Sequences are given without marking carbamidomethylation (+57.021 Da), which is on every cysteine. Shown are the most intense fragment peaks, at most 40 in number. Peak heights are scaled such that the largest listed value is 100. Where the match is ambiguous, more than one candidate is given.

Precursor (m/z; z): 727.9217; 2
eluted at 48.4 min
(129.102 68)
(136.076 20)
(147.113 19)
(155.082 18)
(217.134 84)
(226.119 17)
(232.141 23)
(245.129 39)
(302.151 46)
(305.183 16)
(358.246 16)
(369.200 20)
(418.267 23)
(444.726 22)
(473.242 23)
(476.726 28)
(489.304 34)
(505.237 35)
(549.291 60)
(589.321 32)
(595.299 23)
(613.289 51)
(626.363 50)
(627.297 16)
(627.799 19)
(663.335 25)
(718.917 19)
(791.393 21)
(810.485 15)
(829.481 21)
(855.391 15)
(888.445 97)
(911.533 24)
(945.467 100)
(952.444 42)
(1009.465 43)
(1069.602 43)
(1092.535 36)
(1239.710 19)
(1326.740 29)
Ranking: {"KSGLGTTAIHAGTLK": 0.99}
Precursor error: +2.5 ppm
Bond coverage: 9 of 14
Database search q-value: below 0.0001
Observed mass: 1453.829 Da
Residues the ladder does not order: G3-L4, G5-T6, A8-I9, G12-L14
Peaks accounted for:
  129.102 y1-H2O
  147.113 y1
  418.267 y4
  489.304 y5
  589.321 b13-H2O++
  626.363 y6
  718.917 parent-H2O++
  810.485 y8
  829.481 b9
  911.533 y9
  1069.602 y11
  1239.710 y13
  1326.740 y14
Probable second peptide in the scan: AGAPFGPGANPM[Oxidation]HGR/2 at m/z 726.85, with y2 232.141, y3 369.200, y5 613.289, y8 855.391, y9 952.444, y10 1009.465

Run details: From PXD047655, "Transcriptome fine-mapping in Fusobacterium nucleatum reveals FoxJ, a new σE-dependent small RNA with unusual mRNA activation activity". Species of origin: Fusobacterium nucleatum subsp. nucleatum ATCC 23726. Sample conditions: strain: ATCC 23726; material: cells; genome: NZ_CP028109.1. Protease used: trypsin. Precursors were fragmented using HCD; instrument: Orbitrap Fusion.